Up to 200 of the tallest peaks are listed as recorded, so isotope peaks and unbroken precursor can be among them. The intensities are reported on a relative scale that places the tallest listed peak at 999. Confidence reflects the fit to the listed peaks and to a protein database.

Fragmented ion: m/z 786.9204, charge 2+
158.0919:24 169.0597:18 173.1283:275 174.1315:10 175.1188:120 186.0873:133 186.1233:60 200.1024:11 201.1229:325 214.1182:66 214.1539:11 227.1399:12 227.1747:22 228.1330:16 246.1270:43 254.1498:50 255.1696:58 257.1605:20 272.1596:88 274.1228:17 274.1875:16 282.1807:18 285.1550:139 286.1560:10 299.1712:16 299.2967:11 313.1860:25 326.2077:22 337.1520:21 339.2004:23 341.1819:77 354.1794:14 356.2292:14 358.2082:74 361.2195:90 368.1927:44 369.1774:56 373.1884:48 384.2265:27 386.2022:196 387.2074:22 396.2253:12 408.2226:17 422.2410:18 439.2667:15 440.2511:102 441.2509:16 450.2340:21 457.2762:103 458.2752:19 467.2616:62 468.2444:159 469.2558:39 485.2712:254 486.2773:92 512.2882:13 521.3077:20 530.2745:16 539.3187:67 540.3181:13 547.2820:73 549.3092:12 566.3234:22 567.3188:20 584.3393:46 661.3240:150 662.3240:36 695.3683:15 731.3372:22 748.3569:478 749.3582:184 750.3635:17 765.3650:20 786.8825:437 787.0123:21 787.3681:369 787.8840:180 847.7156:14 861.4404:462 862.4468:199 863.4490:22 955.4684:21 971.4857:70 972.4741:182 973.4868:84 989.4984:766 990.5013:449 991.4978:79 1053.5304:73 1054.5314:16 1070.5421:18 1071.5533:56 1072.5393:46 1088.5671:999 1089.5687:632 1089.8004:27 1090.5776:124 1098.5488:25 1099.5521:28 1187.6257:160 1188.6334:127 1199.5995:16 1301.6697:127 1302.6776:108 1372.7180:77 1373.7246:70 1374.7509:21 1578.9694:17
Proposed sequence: SLANVVQLSNGESVR
ID confidence: 0.99
Other candidates: none found
Formula: C65H113N21O24; Monoisotopic mass: 1571.8267 Da; Error: -0.3 ppm; Share of listed intensity explained: 78%; Cleavages seen: 12 of 14; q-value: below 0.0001; Protein match: DNA gyrase subunit A (gyrA, Q6MRR7); Protein positions: 585-599; Species: Bdellovibrio bacteriovorus; Neutral mass: 1571.826 Da; Residues whose order the peaks leave open: S1-L2, G11-E12
Peak labels: 175.1188 y1; 274.1875 y2; 361.2195 y3; 547.2820 y5; 661.3240 y6; 748.3569 y7; 861.4404 y8; 989.4984 y9; 1088.5671 y10; 1187.6257 y11; 1301.6697 y12; 1372.7180 y13; 201.1229 b2; 272.1596 b3; 386.2022 b4; 485.2712 b5; 584.3393 b6; 158.0919 y1-NH3; 257.1605 y2-NH3; 731.3372 y7-NH3; 971.4857 y9-H2O; 972.4741 y9-NH3; 254.1498 b3-H2O; 368.1927 b4-H2O; 369.1774 b4-NH3; 467.2616 b5-H2O; 468.2444 b5-NH3; 566.3234 b6-H2O; 695.3683 b7-NH3; 173.1283 a2; 358.2082 a4; 457.2762 a5; 186.0873 internal AN; 186.1233 internal NV-CO; 214.1182 internal NV; 228.1330 internal VQ; 285.1550 internal ANV; 299.1712 internal LAN; 313.1860 internal NVV; 384.2265 internal ANVV; 174.1315 a2 M+1; 286.1560 internal ANV M+1; 387.2074 b4 M+1; 458.2752 a5 M+1; 486.2773 b5 M+1; 662.3240 y6 M+1; 749.3582 y7 M+1; 750.3635 y7 M+2; 862.4468 y8 M+1; 863.4490 y8 M+2; 990.5013 y9 M+1; 991.4978 y9 M+2; 1089.5687 y10 M+1; 1090.5776 y10 M+2; 1188.6334 y11 M+1; 1302.6776 y12 M+1; 1373.7246 y13 M+1

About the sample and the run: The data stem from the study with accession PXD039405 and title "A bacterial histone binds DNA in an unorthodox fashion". Conditions of this sample: organism: Bdellovibrio bacteriovorus; material: cells; extract: whole cell extract; method: Q Exactive, HCD, 120 min gradient. Peptides were generated by digestion with trypsin. MS2 fragmentation method: HCD.